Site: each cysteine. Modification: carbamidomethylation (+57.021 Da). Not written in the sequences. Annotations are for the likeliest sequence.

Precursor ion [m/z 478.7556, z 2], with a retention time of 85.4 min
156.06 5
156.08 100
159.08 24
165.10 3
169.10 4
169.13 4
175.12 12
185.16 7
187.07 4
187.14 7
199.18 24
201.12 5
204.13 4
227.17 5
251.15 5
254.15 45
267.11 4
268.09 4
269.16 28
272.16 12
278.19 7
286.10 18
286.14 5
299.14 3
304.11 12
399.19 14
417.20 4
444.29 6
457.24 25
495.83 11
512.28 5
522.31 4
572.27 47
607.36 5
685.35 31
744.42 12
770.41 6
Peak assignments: 156.08: y1 +H; 269.16: y2 +L; 457.24: y4 +ST; 572.27: y5 +D; 685.35: y6 +I; 159.08: b2 +GT; 272.16: b3 +L; 251.15: y2-H2O; 254.15: b3-H2O; 199.18: internal-LI-CO; 227.17: internal-LI; 286.10: internal-DST-H2O; 304.11: internal-DST; 417.20: internal-IDST
Peptide: GTLIDSTLH (near certain)
Molecular formula: C41H69N11O15; Explained intensity: 73%; Bonds covered: 6 of 8; Source protein: tRNA-2-methylthio-N(6)-dimethylallyladenosine synthase (miaB, Q51470); Location: 438-446; Organism: Pseudomonas aeruginosa; Observed mass: 955.497 Da

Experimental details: Source species: Pseudomonas aeruginosa PAO1. Cell pellets lysed in HEPES/SDS, benzonase, DTT/iodoacetamide, magnetic bead (SP3-like) clean-up, trypsin digestion; C18 nanoLC 240-min gradient on Q Exactive, DDA top10 and DIA 24 m/z windows. The sample: material: cells; medium: M9 minimal medium; time: 16 h (mid-log phase). Peptides were generated by digestion with trypsin. Acquired on Q Exactive.